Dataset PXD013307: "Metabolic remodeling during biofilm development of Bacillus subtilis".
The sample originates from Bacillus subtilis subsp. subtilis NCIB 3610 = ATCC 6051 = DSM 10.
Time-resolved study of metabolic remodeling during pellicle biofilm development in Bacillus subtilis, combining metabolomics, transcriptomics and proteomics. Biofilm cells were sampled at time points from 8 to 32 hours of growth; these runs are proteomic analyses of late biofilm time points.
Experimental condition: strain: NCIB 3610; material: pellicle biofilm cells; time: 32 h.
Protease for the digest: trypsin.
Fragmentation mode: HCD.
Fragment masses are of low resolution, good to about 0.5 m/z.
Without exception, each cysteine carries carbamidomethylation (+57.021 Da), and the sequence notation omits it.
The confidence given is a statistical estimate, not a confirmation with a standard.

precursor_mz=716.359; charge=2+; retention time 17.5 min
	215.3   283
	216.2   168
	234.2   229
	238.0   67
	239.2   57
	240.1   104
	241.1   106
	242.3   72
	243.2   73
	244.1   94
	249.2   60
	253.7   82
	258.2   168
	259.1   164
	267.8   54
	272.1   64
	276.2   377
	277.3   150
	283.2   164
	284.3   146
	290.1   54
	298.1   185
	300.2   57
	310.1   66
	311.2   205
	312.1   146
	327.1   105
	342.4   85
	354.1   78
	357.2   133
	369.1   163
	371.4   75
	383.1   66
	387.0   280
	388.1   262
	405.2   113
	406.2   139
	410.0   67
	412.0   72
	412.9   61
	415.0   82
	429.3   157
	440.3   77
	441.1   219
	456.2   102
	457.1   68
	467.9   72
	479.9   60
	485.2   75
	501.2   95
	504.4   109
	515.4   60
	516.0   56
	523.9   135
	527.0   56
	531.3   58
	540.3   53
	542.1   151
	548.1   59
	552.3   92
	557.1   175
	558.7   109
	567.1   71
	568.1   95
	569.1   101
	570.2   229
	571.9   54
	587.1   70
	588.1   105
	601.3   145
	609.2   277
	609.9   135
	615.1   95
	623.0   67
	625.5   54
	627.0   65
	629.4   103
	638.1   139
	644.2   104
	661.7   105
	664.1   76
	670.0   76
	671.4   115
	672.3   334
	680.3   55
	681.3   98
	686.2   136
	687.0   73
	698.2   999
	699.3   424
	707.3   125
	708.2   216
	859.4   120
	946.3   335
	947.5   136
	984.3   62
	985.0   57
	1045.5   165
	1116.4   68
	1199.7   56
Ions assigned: {"234.2": "y(2) +SK", "644.2": "y(6)", "859.4": "y(8) +SQ", "946.3": "y(9) +S", "1045.5": "y(10) +V", "1116.4": "y(11) +A", "558.7": "y(11)^2+", "609.2": "y(12)^2+ +T", "215.3": "b(2) +TI", "1199.7": "y(12)-H2O", "298.1": "b(3)-H2O", "369.1": "b(4)-H2O", "387.0": "b(4) or y(7)^2+", "707.3": "precursor-H2O^2+", "947.5": "y(9) M+1"}
Best hit: TITAVSSQHSADSK (0.98)
Formula: C58H98N18O24
Monoisotopic mass: 1430.7001 Da
Share of listed intensity explained: 20%
Backbone bonds with an ion: 7 of 13
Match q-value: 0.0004
From protein: Stage III sporulation protein AG (spoIIIAG, P49784)
Species: Bacillus subtilis
Precursor neutral mass: 1430.703 Da